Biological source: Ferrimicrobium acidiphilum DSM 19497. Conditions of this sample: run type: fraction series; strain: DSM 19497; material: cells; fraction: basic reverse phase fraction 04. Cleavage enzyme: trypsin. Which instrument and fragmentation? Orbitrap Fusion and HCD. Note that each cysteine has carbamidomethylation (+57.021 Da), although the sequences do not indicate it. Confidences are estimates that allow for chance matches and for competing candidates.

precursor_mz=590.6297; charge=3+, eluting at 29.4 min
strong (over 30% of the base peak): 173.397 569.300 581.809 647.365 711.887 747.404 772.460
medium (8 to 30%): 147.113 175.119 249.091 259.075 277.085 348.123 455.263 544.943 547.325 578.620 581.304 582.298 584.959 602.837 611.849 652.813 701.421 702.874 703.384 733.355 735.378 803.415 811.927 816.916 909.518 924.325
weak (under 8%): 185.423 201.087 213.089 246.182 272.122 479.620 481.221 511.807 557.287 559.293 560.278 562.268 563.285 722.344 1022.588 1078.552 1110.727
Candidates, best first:
- M[Oxidation]Q[Deamidated]AEAEALHAEGIVGVK [99%]
Mods: oxidation on M1 and deamidation on Q2
Chemical formula: C75H124N20O27S
Calculated monoisotopic mass: 1768.8666 Da
From protein: Heavy metal-binding domain-containing protein (FEAC_28580, A0A0D8FQK1)
Taxon: Ferrimicrobium acidiphilum
Precursor neutral mass: 1768.867 Da
Fragment matches: 569.300 [prec-CH4SO+++], 747.404 [y15++], 647.365 [y13++], 711.887 [y14++], 772.460 [y8], 611.849 [y12++], 909.518 [y9], 277.085 [b2], 455.263 [y9++], 249.091 [a2], 811.927 [y16++], 547.325 [y11++], 348.123 [b3], 702.874 [y14-H2O++], 584.959 [prec-NH3+++], 701.421 [y7], 259.075 [b2-H2O], 602.837 [y12-H2O++], 147.113 [y1], 803.415 [y16-NH3++], 511.807 [y10++], 246.182 [y2], 213.089 [b2-CH4SO], 201.087 [int(Q[Deamidated]A)]